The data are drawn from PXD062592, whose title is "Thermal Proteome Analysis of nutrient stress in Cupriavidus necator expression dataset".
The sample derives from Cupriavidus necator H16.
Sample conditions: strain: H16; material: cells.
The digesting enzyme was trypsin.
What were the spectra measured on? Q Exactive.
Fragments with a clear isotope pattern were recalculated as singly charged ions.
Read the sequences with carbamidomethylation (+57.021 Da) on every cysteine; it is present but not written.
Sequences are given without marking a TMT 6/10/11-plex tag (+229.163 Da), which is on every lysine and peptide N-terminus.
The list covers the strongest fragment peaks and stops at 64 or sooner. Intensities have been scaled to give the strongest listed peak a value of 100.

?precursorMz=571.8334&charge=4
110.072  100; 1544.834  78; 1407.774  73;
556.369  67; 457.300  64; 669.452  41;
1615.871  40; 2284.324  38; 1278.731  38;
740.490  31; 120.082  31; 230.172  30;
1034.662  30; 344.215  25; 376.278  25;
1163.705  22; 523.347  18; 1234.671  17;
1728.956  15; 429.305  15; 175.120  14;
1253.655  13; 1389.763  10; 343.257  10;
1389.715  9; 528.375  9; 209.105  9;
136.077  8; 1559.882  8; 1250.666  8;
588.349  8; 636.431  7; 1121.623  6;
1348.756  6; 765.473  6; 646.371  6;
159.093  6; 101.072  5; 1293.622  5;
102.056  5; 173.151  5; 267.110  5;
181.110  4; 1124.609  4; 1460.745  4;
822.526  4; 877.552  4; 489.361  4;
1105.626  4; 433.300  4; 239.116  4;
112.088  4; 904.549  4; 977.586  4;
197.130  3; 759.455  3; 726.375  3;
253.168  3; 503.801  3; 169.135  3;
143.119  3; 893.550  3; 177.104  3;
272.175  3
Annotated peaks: 376.278 is y1 +K, 523.347 is y2 +F, 636.431 is y3 +I, 765.473 is y4 +E, 1034.662 is y6 +IR, 1163.705 is y7 +E, 1278.731 is y8 +D, 1407.774 is y9 +E, 1544.834 is y10 +H, 1615.871 is y11 +A, 1728.956 is y12 +L, 344.215 is b1 +N, 457.300 is b2 +L, 556.369 is b3 +V, 669.452 is b4 +L, 740.490 is b5 +A, 877.552 is b6 +H, 503.801 is b7 2+ +E, 1121.623 is b8 +D, 1250.666 is b9 +E, 904.549 is y5-NH3, 1389.763 is y9-H2O, 429.305 is a2, 528.375 is a3, 2284.324 is prec, 181.110 is int. AH-CO, 209.105 is int. AH, 239.116 is int. HE-CO, 267.110 is int. HE, 102.056 is E immonium, 110.072 is H immonium, 112.088 is R-NH3 immonium, 120.082 is F immonium, 230.172 is tag ion
Possible sequences:
- NLVLAHEDEIREIFK, high, 99%
Modifications: only the fixed ones
Cleavages seen: 13 of 14
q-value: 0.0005
Precursor neutral mass: 2283.304 Da